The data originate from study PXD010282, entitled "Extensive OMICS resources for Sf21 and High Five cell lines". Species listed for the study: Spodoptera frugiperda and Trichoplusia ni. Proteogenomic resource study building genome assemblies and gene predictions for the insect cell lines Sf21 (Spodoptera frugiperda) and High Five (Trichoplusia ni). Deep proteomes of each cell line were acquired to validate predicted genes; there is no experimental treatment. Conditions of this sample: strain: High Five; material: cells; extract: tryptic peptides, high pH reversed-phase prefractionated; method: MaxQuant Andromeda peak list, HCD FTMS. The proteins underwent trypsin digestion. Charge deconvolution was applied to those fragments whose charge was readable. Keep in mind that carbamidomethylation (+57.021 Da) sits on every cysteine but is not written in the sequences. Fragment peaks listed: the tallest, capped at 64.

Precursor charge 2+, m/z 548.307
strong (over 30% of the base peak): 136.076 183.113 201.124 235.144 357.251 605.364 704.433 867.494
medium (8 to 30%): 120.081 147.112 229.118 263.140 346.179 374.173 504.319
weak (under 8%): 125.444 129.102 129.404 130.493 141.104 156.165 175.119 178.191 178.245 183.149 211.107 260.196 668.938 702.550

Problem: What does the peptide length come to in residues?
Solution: The peptide is 9 residues long.

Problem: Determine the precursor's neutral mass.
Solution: Using (m/z − 1.00728) × 2, the mass is 1094.599 Da.

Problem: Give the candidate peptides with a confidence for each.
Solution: EVYVTFPLK (prob. 99%)

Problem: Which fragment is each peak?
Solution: imm(F) (120.08), y1-H2O (129.10), imm(Y) (136.08), y1 (147.11), a2 (201.12), b2-H2O (211.11), b2 (229.12), internal-VY-CO (235.14), y2 (260.20), internal-VY (263.14), y3 (357.25), b3-H2O (374.17), y4 (504.32), y5 (605.36), y6 (704.43), y7 (867.49)